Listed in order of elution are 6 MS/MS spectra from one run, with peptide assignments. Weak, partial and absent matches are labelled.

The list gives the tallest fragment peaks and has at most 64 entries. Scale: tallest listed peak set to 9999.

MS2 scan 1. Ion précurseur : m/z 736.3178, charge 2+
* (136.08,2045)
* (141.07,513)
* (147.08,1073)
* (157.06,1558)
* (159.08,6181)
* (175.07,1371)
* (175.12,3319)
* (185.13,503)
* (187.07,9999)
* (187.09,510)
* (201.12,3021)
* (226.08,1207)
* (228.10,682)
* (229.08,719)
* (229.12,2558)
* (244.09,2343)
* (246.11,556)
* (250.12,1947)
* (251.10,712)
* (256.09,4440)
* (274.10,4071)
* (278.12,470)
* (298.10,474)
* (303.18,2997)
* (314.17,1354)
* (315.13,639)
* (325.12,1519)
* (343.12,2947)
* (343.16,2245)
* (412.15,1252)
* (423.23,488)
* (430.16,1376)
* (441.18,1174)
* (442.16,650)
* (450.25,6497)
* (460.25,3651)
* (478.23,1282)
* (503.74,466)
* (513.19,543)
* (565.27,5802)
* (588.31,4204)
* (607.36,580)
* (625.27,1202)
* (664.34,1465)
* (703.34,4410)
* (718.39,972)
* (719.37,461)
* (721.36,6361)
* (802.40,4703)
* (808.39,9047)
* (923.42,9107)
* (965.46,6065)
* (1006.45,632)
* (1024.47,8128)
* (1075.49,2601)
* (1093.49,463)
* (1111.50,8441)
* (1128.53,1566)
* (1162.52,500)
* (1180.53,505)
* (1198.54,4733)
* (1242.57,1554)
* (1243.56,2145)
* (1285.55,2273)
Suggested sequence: unassigned
Measured neutral mass: 1470.621 Da
Several fragments fit a peptide of similar m/z: VENYYVDQPSTR, 2+, precursor 735.84. Ions: 175.12 (y1) | 229.12 (b2) | 343.16 (b3) | 460.25 (y4) | 588.31 (y5) | 703.34 (y6) | 802.40 (y7) | 965.46 (y8) | 1128.53 (y9) | 1242.57 (y10)

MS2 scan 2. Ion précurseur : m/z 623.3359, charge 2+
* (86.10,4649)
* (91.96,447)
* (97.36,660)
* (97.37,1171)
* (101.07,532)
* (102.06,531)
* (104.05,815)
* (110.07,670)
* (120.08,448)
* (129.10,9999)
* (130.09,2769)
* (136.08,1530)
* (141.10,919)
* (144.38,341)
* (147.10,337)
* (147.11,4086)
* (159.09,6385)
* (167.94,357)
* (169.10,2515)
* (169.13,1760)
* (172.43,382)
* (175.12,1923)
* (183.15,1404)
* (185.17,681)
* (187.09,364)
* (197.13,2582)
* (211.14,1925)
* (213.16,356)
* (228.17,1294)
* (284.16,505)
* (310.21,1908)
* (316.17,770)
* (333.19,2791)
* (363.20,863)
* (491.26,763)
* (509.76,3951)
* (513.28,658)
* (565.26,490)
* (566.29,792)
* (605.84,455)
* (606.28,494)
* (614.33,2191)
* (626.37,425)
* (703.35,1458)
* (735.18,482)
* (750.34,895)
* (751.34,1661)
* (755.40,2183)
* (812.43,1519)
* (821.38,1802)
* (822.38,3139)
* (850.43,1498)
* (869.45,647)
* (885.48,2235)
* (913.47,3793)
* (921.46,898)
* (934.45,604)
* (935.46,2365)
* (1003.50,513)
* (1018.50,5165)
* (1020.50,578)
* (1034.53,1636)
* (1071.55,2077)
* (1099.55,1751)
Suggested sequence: RVGEALEGTWK (65%) / other (35%)
Measured neutral mass: 1244.657 Da
Peak labels: 129.10 (y1-18) | 159.09 (W immonium) | 86.10 (L/I immonium) | 147.11 (y1) | 913.47 (b9) | 333.19 (y2) | 130.09 (y1-17) | 885.48 (a9) | 614.33 (p-18^2+) | 755.40 (b7) | 1071.55 (y10-18) | 1099.55 (b10) | 812.43 (b8) | 316.17 (y2-17) | 491.26 (y4) | 513.28 (b5) | 102.06 (E immonium) | 626.37 (b6)

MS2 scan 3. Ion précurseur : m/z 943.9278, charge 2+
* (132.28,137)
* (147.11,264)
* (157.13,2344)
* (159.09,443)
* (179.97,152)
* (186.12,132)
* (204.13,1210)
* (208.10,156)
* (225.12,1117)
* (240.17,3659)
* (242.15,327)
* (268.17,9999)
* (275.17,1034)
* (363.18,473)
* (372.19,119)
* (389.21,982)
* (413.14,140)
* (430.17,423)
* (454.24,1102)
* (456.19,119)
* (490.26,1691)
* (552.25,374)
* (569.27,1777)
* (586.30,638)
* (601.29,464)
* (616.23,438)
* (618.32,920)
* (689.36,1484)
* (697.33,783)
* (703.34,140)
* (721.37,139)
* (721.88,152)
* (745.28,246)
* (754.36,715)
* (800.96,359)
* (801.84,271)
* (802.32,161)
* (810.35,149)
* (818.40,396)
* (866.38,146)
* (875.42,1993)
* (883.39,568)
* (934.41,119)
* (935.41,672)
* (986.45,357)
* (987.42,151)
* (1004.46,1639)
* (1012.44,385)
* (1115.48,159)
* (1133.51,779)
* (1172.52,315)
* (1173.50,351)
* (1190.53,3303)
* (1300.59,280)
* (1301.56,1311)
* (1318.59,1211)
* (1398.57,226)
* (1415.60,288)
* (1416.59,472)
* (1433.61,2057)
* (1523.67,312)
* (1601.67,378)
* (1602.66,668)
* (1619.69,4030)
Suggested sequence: unassigned
Measured neutral mass: 1885.841 Da

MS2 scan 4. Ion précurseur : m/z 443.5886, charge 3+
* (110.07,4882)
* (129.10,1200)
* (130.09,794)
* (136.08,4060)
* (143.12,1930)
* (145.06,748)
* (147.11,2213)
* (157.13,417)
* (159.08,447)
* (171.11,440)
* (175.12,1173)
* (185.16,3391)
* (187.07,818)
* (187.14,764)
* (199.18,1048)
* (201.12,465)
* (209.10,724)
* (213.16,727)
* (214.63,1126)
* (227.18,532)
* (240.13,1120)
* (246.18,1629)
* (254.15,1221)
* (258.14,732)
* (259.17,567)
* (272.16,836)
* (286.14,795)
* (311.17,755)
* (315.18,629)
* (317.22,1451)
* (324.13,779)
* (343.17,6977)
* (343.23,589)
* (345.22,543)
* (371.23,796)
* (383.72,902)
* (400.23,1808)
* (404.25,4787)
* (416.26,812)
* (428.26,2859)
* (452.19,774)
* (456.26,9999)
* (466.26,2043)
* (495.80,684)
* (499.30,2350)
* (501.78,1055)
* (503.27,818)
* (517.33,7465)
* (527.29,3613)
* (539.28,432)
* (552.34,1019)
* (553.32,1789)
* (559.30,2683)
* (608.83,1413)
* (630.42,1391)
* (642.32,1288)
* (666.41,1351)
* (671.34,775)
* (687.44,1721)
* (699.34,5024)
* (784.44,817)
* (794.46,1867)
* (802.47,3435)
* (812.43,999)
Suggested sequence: unassigned
Measured neutral mass: 1327.744 Da

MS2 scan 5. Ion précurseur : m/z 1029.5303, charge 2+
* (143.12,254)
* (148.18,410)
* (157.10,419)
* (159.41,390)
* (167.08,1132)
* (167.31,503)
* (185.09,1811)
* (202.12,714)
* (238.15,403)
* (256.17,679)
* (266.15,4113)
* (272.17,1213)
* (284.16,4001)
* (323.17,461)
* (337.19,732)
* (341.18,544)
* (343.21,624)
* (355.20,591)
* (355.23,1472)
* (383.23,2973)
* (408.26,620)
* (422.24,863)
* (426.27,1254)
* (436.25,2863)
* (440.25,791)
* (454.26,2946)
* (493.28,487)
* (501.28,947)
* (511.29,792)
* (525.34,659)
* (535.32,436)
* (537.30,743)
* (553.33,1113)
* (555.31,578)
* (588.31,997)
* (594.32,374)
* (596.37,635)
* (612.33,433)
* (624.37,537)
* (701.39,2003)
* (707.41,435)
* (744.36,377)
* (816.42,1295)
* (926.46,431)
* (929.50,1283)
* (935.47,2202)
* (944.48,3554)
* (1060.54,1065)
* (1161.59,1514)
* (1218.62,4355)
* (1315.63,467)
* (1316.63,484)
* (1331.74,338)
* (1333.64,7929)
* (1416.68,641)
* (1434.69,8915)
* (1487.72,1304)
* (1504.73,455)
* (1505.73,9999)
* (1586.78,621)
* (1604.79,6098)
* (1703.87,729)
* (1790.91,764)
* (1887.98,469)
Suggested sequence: no reliable match
Measured neutral mass: 2057.046 Da

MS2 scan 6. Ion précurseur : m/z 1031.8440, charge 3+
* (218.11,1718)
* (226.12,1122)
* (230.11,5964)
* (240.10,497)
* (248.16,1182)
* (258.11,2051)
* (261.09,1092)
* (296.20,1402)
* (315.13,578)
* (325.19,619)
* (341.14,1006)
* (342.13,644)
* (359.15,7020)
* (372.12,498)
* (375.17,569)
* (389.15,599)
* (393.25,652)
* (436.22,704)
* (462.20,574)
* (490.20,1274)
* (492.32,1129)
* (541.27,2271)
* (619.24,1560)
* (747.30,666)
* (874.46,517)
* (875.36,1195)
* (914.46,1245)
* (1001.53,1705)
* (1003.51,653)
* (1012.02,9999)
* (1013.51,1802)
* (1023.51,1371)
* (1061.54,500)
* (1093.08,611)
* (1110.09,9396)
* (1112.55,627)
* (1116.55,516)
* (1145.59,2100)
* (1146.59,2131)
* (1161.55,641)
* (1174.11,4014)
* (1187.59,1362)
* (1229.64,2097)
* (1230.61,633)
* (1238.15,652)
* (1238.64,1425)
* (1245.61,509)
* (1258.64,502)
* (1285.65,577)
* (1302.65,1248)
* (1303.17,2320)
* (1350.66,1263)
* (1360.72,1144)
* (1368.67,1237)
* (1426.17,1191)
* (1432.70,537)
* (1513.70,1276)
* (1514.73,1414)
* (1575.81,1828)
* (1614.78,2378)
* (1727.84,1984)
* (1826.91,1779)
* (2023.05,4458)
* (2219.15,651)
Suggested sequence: unassigned
Measured neutral mass: 3092.510 Da

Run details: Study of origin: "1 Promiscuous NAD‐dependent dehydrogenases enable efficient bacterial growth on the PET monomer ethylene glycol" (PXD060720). Species sampled: Paracoccus denitrificans SD1. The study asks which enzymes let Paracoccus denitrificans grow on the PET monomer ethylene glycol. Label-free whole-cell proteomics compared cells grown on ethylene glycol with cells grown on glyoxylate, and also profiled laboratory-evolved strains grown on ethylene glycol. Sample conditions: material: cells. The enzyme used for digestion was trypsin. Instrument = Orbitrap Exploris 480; fragmentation = HCD.